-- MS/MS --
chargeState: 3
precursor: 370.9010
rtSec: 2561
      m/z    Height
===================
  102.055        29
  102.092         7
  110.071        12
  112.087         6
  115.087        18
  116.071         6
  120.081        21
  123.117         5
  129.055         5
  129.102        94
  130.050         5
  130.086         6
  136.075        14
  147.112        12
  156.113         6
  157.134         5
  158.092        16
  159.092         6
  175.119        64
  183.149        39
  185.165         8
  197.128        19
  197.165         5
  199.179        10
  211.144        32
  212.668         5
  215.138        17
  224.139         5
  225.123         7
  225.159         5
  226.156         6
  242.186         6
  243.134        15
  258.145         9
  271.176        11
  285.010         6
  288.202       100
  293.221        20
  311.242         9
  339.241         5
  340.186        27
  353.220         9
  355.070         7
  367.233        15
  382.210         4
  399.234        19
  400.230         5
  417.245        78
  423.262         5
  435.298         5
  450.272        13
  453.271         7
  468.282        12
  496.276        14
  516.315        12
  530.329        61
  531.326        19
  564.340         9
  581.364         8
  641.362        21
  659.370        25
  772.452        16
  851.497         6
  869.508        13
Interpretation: KLPELIELR
Probability correct: 40%
Other contenders: KLPELILER, 35%
These differ by one swap of neighbours.
Peak identities (best match):
102.055  immonium E
112.087  immonium R-17
158.092  y1-17
175.119  y1
183.149  int LP-28
211.144  int LP
215.138  int EL-28
225.123  int EL-18
225.159  b2-17
242.186  b2
243.134  int EL
271.176  y2-17
288.202  y2
311.242  a3
339.241  b3
340.186  int LPE
399.234  y3-18
417.245  y3
450.272  b4-18
453.271  int LPEL
468.282  b4
530.329  y4
564.340  b5-17
581.364  b5
772.452  y6
851.497  y7-18
869.508  y7

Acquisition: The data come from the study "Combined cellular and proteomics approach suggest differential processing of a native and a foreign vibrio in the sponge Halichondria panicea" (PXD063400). Sample conditions: organism: Halichondria panicea; material: dissociated sponge cells. The peptides come from proteins digested with trypsin. Acquisition details: instrument Q Exactive Plus, fragmentation HCD.